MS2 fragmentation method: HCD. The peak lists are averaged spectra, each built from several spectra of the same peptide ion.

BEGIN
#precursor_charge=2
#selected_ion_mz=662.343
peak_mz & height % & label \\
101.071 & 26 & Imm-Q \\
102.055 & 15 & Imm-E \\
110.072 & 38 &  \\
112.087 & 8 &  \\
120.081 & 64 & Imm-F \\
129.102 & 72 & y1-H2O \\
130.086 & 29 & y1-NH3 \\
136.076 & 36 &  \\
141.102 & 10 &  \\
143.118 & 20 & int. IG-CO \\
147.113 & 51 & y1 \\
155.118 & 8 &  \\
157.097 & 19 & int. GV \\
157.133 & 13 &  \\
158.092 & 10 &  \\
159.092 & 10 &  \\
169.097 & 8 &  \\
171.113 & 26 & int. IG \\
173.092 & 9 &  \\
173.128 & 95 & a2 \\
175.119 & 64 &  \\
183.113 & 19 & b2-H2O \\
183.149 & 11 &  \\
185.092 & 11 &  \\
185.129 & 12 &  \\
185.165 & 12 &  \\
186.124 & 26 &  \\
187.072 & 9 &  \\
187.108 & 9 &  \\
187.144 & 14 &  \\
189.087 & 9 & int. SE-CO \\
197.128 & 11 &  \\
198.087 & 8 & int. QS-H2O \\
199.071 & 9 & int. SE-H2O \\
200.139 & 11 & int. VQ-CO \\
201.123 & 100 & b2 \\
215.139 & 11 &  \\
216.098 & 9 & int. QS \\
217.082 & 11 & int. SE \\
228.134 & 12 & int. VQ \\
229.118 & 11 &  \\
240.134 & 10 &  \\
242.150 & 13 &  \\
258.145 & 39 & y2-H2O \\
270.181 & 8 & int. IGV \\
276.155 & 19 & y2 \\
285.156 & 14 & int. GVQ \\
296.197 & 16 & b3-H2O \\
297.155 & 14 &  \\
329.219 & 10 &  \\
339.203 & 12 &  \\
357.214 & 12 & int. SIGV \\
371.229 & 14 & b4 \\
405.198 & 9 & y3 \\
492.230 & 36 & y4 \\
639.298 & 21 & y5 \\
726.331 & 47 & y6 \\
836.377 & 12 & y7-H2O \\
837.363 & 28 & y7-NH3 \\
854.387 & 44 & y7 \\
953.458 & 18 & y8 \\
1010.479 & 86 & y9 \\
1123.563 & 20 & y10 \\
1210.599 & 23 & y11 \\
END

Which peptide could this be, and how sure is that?
ISIGVQSFSEEK
Match confidence: 99%